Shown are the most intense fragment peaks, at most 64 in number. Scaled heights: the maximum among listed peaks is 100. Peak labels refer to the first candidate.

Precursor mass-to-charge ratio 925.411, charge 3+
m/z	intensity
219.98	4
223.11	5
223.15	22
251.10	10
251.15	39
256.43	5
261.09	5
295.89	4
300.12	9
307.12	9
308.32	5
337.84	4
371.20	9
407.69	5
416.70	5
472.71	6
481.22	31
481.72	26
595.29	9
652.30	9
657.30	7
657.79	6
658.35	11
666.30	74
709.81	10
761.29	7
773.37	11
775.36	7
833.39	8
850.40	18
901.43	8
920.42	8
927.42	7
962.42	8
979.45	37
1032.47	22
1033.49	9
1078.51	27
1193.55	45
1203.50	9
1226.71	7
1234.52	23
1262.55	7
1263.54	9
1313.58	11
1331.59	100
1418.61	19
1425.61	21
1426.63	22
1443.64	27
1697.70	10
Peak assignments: y_12 = 1331.59; y_12(2+) = 666.30; b_11 = 1193.55; b_2 = 251.15; b_9 = 979.45; b_9-H2O(2+) = 481.22; b_13 = 1443.64; b_10 = 1078.51; b_9-NH3(2+) = 481.72; y_11 = 1234.52; b_13-NH3 = 1426.63; y_9 = 1032.47; a_2 = 223.15; b_13-H2O = 1425.61; y_13 = 1418.61; b_8 = 850.40; y_7 = 773.37; y_6 = 658.35; y_12-H2O = 1313.58; internal-YS = 251.10; y_13(2+) = 709.81; b_5 = 595.29; y_22-NH3(2+) = 1203.50; y_3 = 371.20; internal-PSD = 300.12; b_6 = 652.30; b_9-NH3 = 962.42; b_8-NH3 = 833.39; y_8 = 901.43; y_12-H2O(2+) = 657.30; y_23(2+) = 1262.55; y_12-NH3(2+) = 657.79; b_8-H2O(2+) = 416.70; internal-YS-CO = 223.11
First choice: HITENGPTEVDYSPSDMQDSSLSHK
Probability correct: 99%
Alternatives: none in contention
Modified residues: none | Monoisotopic mass: 2773.2137 Da | Matched intensity: 86% | Bond coverage: 15 of 24 | Protein: Microtubule-associated protein 1B (MAP1B, P46821)

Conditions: Sample origin: Homo sapiens. Sample details: strain: K562; treatment: none (nuclear proteome); extract: nuclear extract, FASP digest; method: label-free, SAX fractionation; fraction: SAX pH 4. Fragmentation technique: HCD.